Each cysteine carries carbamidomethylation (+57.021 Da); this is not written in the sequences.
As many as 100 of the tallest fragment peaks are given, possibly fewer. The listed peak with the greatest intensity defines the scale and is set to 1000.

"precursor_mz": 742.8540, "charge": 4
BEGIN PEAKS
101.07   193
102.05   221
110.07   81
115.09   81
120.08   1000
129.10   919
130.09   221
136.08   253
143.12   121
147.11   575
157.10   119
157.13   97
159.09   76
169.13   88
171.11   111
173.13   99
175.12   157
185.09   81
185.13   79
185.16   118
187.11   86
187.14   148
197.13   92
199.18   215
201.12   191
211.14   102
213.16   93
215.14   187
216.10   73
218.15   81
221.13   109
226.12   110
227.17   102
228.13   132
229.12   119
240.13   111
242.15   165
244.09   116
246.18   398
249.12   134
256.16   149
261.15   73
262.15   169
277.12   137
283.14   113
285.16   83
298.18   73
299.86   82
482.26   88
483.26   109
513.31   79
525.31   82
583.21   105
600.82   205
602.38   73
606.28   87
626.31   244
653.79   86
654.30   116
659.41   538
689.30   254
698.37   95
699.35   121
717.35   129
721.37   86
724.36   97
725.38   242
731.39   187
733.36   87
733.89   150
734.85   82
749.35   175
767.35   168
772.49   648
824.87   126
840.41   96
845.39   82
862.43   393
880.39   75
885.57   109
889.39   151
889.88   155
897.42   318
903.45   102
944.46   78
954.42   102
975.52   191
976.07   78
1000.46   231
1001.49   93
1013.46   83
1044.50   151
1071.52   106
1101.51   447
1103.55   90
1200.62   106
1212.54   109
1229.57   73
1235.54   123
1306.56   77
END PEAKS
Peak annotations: 147.11 y1 | 246.18 y2 | 1235.54 y10 | 1306.56 y11 | 653.79 y11 2+ | 689.30 y12 2+ | 767.35 y14 2+ | 824.87 y15 2+ | 889.39 y16 2+ | 129.10 y1-H2O | 130.09 y1-NH3 | 880.39 y16-H2O 2+ | 944.46 b19-H2O 2+ | 1013.46 b20-NH3 2+ | 228.13 internal-GVA | 242.15 internal-VAA | 244.09 internal-AGN(deam) | 102.05 imm(E) | 110.07 imm(H) | 120.08 imm(F) | 136.08 imm(Y) | 654.30 y11 2+ isotope
Ranked matches:
* IKEGLTATTFEEDGVAAGN(deam)HEYCVEVK (confidence 80%)
* anything else (confidence 20%)
Measured neutral mass: 2967.387 Da

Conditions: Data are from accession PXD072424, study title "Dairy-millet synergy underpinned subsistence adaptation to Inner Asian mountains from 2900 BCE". Recorded for this sample: organism: Homo sapiens; material: dental calculus; extract: EDTA demineralization, FASP tryptic digest. Protease for the digest: trypsin. Instrument of acquisition: Q Exactive HF.